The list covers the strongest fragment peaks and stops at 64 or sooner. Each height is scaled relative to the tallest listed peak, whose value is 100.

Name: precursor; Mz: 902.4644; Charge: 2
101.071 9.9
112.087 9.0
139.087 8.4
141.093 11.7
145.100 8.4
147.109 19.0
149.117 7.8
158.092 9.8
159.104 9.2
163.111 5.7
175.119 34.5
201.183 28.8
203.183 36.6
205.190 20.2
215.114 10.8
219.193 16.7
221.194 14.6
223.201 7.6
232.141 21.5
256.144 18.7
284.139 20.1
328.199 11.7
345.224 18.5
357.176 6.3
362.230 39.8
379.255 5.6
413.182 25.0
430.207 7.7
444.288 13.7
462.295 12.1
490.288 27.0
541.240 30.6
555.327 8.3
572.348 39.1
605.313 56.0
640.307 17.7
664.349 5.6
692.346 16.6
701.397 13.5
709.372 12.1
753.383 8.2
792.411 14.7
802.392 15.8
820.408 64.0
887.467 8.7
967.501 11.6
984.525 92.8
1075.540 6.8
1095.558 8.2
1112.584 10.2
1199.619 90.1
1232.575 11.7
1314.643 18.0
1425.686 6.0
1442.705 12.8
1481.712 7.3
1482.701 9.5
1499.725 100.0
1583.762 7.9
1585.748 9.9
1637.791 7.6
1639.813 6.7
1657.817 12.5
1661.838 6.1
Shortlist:
  (itraq8)-GQDSQPWEQVLGR - high
Molecular formula: C71[13C]7H122N23[15N]O25
Calculated monoisotopic mass: 1802.9218 Da
Precursor error: -4.2 ppm
Bonds covered: 12 of 12
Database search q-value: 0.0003
Stretches of unproven order: none
Explained peaks:
- 101.071: Q immonium
- 112.087: R-NH3 immonium
- 158.092: y1-NH3
- 175.119: y1
- 215.114: y2-NH3
- 232.141: y2
- 256.144: internal PW-CO
- 284.139: internal PW
- 328.199: y3-NH3
- 345.224: y3
- 357.176: internal EQV
- 362.230: b1
- 413.182: internal PWE
- 444.288: y4
- 462.295: a2
- 490.288: b2
- 541.240: internal QPWE
- 555.327: y5-NH3
- 572.348: y5
- 605.313: b3
- 640.307: internal PWEQV
- 692.346: b4
- 701.397: y6
- 792.411: a5
- 802.392: b5-H2O
- 820.408: b5
- 887.467: y7
- 967.501: y8-NH3
- 984.525: y8
- 1095.558: y9-NH3
- 1112.584: y9
- 1199.619: y10
- 1232.575: b8
- 1314.643: y11
- 1425.686: y12-NH3
- 1442.705: y12

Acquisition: Species of origin: Capra hircus. Experimental condition: strain: Anhui white goat; material: ovary; itraq mix: prepubertal and pubertal ovaries. Protein digestion was performed with trypsin. Recorded on Q Exactive HF.